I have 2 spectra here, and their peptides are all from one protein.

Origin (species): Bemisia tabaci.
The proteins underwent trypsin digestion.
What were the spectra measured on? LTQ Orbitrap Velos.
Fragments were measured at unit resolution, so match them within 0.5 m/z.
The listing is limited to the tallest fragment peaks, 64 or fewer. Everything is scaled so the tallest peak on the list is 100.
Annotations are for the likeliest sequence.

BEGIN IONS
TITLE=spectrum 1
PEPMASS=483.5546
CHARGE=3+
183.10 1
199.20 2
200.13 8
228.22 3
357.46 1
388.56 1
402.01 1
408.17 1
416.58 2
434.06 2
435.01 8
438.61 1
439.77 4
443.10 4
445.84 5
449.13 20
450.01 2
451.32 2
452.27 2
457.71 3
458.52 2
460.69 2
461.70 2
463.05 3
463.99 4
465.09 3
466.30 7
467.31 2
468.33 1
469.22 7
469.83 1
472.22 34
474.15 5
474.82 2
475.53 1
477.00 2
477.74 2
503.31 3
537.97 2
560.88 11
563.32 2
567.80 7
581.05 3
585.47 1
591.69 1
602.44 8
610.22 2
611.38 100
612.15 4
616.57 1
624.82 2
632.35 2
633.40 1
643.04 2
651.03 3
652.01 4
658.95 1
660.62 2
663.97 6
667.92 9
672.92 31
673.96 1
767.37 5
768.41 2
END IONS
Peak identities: 503.31 = y(4), 560.88 = y(9)^2, 611.38 = y(10)^2, 667.92 = y(11)^2, 228.22 = b(2), 466.30 = b(4), 652.01 = b(11)^2, 449.13 = b(4)-NH3, 200.13 = a(2), 450.01 = b(4)-NH3 M+1, 467.31 = b(4) M+1
Candidates, best first:
- NLTHDC[Methylthio]SEDKLK 99%

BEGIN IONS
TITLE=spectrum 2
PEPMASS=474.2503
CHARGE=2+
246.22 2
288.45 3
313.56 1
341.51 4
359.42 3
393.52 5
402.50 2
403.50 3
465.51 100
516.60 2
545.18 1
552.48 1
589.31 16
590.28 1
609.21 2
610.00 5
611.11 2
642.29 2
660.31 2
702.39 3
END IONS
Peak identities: 288.45 = y(2), 403.50 = y(3), 589.31 = y(4), 702.39 = y(5), 402.50 = y(6)^2, 359.42 = b(4), 660.31 = b(6), 642.29 = b(6)-H2O, 465.51 = p-H2O^2, 590.28 = y(4) M+1
Candidates, best first:
- SGTIWDLR 99%

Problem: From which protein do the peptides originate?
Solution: RRM domain-containing protein (BEMITA_LOCUS1652, A0A9P0EYD6).

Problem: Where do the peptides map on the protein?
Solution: SGTIWDLR (190-197), NLTHDCSEDKLK (349-360).

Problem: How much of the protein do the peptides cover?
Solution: Sequence coverage is 3% (20 of 643 residues).